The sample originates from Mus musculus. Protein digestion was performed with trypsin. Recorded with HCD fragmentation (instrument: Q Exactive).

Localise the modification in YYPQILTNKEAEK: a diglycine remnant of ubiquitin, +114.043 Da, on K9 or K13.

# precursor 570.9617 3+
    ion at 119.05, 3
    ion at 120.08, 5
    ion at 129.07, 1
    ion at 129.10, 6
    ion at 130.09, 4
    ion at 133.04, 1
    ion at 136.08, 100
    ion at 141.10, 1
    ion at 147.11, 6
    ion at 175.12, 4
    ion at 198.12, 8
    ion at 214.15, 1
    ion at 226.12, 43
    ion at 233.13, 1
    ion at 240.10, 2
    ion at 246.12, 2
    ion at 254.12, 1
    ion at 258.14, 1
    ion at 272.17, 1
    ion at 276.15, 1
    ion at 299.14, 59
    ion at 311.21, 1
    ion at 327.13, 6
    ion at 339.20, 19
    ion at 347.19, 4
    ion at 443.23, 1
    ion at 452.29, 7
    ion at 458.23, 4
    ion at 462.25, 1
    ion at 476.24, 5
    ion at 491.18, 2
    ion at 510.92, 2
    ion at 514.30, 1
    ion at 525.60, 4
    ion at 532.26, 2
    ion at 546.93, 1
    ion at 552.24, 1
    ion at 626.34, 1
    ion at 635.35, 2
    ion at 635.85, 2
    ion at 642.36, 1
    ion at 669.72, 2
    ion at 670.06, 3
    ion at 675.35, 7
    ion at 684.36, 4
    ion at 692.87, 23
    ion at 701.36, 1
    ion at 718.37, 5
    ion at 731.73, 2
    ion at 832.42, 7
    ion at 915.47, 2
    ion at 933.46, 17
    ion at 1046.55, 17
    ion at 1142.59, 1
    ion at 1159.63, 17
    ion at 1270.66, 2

K9 fits y1 at 147.11, y3 at 347.19 and y4 at 476.24; the alternative, K13, fails to. Localized to K9: YYPQILTNK(+114.04)EAEK.

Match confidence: confident, 99%
Assignments:
mz,ion
136.08,Y immonium
299.14,a2
226.12,int. PQ
692.87,y11(2+)
339.20,int. PQI
933.46,y7
1046.55,y8
1159.63,y9
198.12,int. PQ-CO
832.42,y6
452.29,int. PQIL
129.10,y1-H2O
147.11,y1
327.13,b2
476.24,y4
718.37,y5
347.19,y3
684.36,y11-NH3(2+)
130.09,y1-NH3
635.85,y10-H2O(2+) iso1
635.35,y10-H2O(2+)
1270.66,y10-NH3
462.25,y11(3+)
1142.59,y9-NH3
258.14,y2-H2O
552.24,b4
276.15,y2